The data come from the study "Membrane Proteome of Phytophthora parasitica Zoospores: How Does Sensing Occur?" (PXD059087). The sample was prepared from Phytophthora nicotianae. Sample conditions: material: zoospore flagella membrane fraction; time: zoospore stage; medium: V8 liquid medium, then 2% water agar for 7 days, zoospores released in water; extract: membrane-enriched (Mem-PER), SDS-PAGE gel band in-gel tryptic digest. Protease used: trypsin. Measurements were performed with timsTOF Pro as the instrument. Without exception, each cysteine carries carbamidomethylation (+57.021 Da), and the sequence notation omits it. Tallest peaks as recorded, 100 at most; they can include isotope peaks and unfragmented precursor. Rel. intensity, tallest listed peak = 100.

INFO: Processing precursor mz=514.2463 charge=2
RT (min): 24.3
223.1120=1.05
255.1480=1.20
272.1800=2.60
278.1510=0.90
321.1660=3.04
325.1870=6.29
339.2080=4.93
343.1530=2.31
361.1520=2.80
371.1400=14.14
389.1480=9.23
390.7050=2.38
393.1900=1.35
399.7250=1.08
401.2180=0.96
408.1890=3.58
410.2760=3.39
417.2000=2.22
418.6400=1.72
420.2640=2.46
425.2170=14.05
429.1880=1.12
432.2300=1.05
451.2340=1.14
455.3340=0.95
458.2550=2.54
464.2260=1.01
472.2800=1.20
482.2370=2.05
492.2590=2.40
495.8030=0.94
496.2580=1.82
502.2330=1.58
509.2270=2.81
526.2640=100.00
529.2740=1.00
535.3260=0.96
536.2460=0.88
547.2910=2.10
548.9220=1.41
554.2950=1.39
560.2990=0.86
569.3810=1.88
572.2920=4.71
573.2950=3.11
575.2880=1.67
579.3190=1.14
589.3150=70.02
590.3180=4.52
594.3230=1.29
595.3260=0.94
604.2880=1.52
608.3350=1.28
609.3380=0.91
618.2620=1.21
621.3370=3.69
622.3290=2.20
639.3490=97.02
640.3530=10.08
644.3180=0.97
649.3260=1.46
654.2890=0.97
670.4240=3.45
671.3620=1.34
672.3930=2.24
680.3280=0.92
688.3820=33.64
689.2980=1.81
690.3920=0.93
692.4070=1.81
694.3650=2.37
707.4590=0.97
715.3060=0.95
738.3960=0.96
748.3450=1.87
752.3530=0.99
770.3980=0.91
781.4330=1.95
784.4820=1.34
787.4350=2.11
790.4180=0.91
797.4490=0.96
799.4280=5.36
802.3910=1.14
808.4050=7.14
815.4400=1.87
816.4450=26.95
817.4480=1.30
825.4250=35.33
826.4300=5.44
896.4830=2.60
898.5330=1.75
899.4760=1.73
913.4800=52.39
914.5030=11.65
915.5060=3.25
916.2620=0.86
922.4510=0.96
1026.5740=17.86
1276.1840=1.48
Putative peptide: DSWITSYR [near certain]
PTMs: none
Formula: C46H66N12O15
Mass error: +1.0 ppm
Share of listed intensity explained: 46%
Backbone bonds with an ion: 4 of 7
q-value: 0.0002
Protein's organism: Phytophthora nicotianae
Observed mass: 1026.478 Da
Order not shown by the fragments: D1-S2, S6-R8
Assignments: y4 526.2640, y5 639.3490, y6 825.4250, b3-H2O 371.1400, y3 425.2170, y5 M+1 640.3530, b3 389.1480, y6-NH3 808.4050, y6 M+1 826.4300, y5-H2O 621.3370, y3-NH3 408.1890, a3 361.1520, y5-NH3 622.3290, b4 502.2330, internal-WIT 401.2180
Further peaks fit a co-eluting peptide: LPQVPVSMR, 2+, precursor 513.80. Ions: y4 492.2590, b5 535.3260, y5 589.3150, y6 688.3820, y7 816.4450